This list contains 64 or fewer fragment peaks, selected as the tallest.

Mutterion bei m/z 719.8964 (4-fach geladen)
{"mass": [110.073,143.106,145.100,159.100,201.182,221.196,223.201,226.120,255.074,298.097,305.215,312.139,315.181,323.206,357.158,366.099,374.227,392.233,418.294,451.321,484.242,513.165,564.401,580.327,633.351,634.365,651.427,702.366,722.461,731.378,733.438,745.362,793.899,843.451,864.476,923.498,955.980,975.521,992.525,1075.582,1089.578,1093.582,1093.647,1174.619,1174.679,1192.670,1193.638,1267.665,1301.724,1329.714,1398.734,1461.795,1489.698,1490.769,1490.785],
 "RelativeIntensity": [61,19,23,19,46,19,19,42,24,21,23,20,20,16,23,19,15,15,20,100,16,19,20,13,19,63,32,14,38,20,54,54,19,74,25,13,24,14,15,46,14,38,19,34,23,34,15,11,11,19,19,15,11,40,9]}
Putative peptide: (itraq8)-SLEVMGATVHC(cam)PVPQMIASLK(itraq8) (0.99)
Elemental formula: C112[13C]14H214N32[15N]2O35S3; Theoretical neutral mass: 2875.5583 Da; Precursor error: -0.6 ppm; Residues whose order the peaks leave open: S1-E3, G6-A7, P14-Q15, M16-I17
Explained peaks: imm(H) at 110.073 | PQ internal at 226.120 | HC(cam) internal at 298.097 | C(cam)PV internal at 357.158 | y1 at 451.321 | y2 at 564.401 | b3 at 634.365 | y3 at 651.427 | y4 at 722.461 | b4 at 733.438 | b11^2 at 745.362 | b12^2 at 793.899 | b13^2 at 843.451 | b5 at 864.476 | b15^2 at 955.980 | b7 at 992.525 | b8-H2O at 1075.582 | b8 at 1093.582 | y8-NH3 at 1174.679 | b9 at 1192.670 | b10 at 1329.714

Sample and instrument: Organism: Felis catus. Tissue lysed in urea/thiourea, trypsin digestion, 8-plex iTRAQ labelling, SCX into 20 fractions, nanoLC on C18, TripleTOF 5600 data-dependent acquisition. Sample details: time: 7 days post-infection. Digestion protease: trypsin. The peptides were measured on TripleTOF 5600.